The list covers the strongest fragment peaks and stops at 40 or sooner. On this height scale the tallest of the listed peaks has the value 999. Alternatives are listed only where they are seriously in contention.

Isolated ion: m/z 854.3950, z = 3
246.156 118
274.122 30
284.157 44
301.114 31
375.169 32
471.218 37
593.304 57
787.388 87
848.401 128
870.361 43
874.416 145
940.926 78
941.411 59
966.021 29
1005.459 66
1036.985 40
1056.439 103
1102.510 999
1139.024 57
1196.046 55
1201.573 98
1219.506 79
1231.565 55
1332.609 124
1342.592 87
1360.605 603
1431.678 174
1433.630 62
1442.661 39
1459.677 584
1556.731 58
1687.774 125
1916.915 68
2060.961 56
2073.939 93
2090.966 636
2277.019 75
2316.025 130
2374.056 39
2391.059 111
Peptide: unknown

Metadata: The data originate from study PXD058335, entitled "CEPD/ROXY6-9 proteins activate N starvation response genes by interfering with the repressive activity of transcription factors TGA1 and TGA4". Taxonomy: Arabidopsis thaliana. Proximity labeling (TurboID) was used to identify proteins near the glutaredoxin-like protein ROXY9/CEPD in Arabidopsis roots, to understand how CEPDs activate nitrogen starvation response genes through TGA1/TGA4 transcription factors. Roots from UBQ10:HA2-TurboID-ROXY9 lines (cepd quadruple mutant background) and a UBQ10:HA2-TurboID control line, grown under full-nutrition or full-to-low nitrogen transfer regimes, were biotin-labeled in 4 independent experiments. Sample details: strain: Col-0; material: root; treatment: biotin 150 µM, 1 h; extract: streptavidin pull-down of biotinylated proteins. The sample was digested using trypsin. Instrument of acquisition: Q Exactive HF. Fragment m/z values are singly charged equivalents where a charge could be assigned, and as recorded otherwise.